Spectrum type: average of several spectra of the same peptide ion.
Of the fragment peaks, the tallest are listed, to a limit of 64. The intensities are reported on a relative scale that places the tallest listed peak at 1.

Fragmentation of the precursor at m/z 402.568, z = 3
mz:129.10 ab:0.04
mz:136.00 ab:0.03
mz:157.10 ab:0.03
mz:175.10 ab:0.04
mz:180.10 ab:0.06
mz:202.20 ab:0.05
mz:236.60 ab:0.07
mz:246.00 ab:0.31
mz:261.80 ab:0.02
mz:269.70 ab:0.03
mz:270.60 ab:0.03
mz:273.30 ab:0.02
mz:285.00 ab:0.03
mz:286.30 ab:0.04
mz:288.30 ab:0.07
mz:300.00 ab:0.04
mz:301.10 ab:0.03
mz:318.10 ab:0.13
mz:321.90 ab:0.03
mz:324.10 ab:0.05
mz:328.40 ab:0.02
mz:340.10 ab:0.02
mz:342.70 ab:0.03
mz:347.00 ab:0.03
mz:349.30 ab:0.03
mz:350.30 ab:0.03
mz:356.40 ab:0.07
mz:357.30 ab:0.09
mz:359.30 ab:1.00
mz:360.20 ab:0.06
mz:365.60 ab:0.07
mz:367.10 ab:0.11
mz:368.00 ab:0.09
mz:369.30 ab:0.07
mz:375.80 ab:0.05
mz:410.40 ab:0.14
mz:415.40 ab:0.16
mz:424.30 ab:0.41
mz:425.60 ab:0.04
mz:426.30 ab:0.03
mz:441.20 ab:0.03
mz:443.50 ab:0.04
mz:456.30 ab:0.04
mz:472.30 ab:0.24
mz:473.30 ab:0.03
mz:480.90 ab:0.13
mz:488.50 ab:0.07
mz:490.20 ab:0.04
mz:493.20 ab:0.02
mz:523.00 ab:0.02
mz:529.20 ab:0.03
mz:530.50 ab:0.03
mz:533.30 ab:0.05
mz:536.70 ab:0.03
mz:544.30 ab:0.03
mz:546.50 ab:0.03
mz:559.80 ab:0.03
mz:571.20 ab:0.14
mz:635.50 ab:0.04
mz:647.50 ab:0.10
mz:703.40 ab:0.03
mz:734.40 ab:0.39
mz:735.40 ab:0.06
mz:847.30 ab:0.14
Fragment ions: 136.00 immonium Y | 175.10 y1 | 246.00 y2 | 318.10 y5^2 | 357.30 b3 | 359.30 y3 | 360.20 y3 iso1 | 375.80 y6^2 | 415.40 b7-H2O^2 | 424.30 b7^2 | 456.30 b4 | 472.30 y4 | 473.30 y4 iso1 | 480.90 b8^2 or y8-H2O^2 | 571.20 b5 | 635.50 y5 | 734.40 b6 | 735.40 b6 iso1 | 847.30 b7
Proposed peptide: KVEVDYLLAR - 99%
Modifications: none
Molecular formula: C55H92N14O16
Source protein: Chorismate mutase (aro7, O13739)
Taxon: Schizosaccharomyces pombe
Order not shown by the fragments: K1-E3

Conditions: Sample species: Schizosaccharomyces pombe. Peptide fragmentation: CID. MS2 resolution: low (0.5 m/z tolerance).